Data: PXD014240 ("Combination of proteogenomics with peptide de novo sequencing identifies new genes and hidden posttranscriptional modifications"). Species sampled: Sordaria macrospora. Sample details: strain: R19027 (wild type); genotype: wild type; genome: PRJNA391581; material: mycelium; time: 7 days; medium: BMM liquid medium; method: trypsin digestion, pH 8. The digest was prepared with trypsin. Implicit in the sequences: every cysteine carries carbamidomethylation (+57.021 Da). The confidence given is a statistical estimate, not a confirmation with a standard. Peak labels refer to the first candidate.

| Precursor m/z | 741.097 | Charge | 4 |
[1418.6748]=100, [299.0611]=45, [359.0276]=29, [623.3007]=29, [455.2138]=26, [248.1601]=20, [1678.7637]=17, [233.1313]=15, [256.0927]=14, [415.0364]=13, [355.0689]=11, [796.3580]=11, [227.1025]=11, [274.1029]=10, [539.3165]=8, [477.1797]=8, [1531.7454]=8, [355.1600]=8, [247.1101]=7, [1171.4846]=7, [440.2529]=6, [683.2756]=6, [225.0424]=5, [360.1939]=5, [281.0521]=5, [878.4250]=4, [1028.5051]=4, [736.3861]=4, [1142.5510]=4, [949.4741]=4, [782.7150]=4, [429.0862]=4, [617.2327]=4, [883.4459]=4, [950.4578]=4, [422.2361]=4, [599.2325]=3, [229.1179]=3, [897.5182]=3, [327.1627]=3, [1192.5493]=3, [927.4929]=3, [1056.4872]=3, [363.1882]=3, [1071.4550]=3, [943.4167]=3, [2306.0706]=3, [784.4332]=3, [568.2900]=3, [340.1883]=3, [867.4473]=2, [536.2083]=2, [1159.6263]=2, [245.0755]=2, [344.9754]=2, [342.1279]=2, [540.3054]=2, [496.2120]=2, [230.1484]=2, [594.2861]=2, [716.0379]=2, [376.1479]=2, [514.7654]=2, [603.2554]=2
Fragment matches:
248.1601,y2 +TK
363.1882,y3 +D
623.3007,y5 +PY
736.3861,y6 +L
883.4459,y7 +F
1192.5493,y10 +DGH
1418.6748,y12 +PE
1531.7454,y13 +I
1678.7637,y14 +M(ox)
274.1029,b3 +DAS
617.2327,b6 +VDE
1071.4550,b10
230.1484,y2-H2O
256.0927,b3-H2O
355.1600,b4-H2O
599.2325,b6-H2O
227.1025,internal EP
229.1179,internal LD
245.0755,internal DE
247.1101,internal VM(ox)
340.1883,internal PEL
342.1279,internal DEP
360.1939,internal LVM(ox)
376.1479,internal PYD
455.2138,internal PELD
536.2083,internal PEDGH
683.2756,internal PEDGHF
Assignment: DASVDEPELDLVM(ox)IPEDGHFLPYDTK
Confidence in the match: 90%
Modified residues: oxidation on M13 | Monoisotopic mass: 2960.3637 Da | Intensity explained: 56% | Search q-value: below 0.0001 | Measured neutral mass: 2960.359 Da | Order not shown by the fragments: D1-S3, V4-E6, P7-D10, L11-V12, P15-E16, D17-H19, P22-Y23, T25-K26